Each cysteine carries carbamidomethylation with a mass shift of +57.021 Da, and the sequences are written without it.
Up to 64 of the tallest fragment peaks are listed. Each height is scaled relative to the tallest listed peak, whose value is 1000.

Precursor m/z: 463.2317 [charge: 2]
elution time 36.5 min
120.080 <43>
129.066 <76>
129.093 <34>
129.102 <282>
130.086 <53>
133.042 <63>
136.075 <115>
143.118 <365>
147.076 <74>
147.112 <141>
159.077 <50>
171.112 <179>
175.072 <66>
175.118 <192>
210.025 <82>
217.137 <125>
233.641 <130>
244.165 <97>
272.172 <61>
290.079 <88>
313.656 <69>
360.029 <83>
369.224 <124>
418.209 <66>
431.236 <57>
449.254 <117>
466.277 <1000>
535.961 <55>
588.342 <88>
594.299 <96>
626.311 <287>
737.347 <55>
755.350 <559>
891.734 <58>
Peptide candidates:
* AVECPPPR (0.99)
Chemical formula: C39H64N12O12S
Calculated monoisotopic mass: 924.4487 Da
Protein: Lysine--tRNA ligase (KARS1, Q15046)
Residues: 431-438
Residues whose order the peaks leave open: A1-V2
Fragment ions: 133.042 -> Imm-C(cam); 143.118 -> a2; 171.112 -> b2; 175.118 -> y1; 233.641 -> y4^2+; 272.172 -> y2; 290.079 -> int. EC; 313.656 -> y5^2+; 369.224 -> y3; 449.254 -> y4-NH3; 466.277 -> y4; 626.311 -> y5; 737.347 -> y6-H2O; 755.350 -> y6

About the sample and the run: organism=Homo sapiens. The sample: strain: HEK293T; material: cells; genotype: 3x-FLAG empty vector; treatment: anti-FLAG pull-down; extract: anti-FLAG immunoprecipitation. Digestion protease: trypsin. Fragment spectra were generated by HCD and measured on Orbitrap Fusion.